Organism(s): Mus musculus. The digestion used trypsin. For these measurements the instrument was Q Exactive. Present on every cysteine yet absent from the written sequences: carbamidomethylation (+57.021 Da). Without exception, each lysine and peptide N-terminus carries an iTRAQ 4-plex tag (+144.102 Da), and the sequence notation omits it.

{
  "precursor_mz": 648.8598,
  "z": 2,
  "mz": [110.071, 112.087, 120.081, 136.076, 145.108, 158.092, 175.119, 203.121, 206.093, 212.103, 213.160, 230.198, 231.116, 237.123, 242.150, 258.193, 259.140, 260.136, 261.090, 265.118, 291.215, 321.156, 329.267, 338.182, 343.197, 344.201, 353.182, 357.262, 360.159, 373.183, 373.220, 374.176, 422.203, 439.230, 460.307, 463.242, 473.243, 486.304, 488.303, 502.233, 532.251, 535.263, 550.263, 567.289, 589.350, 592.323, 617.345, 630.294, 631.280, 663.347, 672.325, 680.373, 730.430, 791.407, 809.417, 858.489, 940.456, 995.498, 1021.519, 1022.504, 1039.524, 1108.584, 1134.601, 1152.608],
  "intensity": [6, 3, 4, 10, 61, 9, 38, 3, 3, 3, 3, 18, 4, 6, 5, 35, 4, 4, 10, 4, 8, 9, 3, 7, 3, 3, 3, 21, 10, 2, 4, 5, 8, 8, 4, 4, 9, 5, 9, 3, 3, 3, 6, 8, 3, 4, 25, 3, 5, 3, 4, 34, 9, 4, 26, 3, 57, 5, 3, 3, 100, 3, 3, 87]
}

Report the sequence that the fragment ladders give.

Neutral mass 1295.705 Da (precursor m/z 648.8598, 2+).

Starting from water plus a proton (19.018), the y series reads from the C-terminus:
y1 175.119: +156.101 = R
y2 338.182: +163.063 = Y
y3 439.230: +101.048 = T
y4 567.289: +128.059 = Q
y5 680.373: +113.084 = L/I
y6 809.417: +129.044 = E
y7 940.456: +131.039 = M
y8 1039.524: +99.068 = V
Interval from the last y ion to the full peptide (MH+): 257.19 = L/I with the terminal +144.10

b ladder, starting at 1.007 for a proton, read from the N-terminus:
b1 258.193: +257.186 = L/I with the terminal +144.10
b2 357.262: +99.069 = V
b3 488.303: +131.041 = M
b4 617.345: +129.042 = E
b5 730.430: +113.085 = L/I
b6 858.489: +128.059 = Q
Step from the last b ion to MH+ less water: 420.21 = a stretch of undetermined residues

Spectrum assigned to IVMELQTYR (calc. 1295.703 Da). These steps cannot tell L from I.

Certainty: very high
Annotation: Imm-R-NH3 = 112.087 | Imm-Y = 136.076 | cleaved tag = 145.108 | y1-NH3 = 158.092 | y1 = 175.119 | internal VM-CO = 203.121 | a1 = 230.198 | internal VM = 231.116 | internal TY-CO = 237.123 | internal LQ = 242.150 | b1 = 258.193 | internal ME = 261.090 | internal TY = 265.118 | y2-NH3 = 321.156 | a2 = 329.267 | y2 = 338.182 | internal LQT = 343.197 | b2 = 357.262 | internal VME = 360.159 | internal MEL = 374.176 | y3-NH3 = 422.203 | y3 = 439.230 | a3 = 460.307 | internal VMEL = 473.243 | b3 = 488.303 | internal MELQ = 502.233 | y4-NH3 = 550.263 | y4 = 567.289 | a4 = 589.350 | b4 = 617.345 | y5-NH3 = 663.347 | y5 = 680.373 | b5 = 730.430 | y6-H2O = 791.407 | y6 = 809.417 | b6 = 858.489 | y7 = 940.456 | y8-H2O = 1021.519 | y8-NH3 = 1022.504 | y8 = 1039.524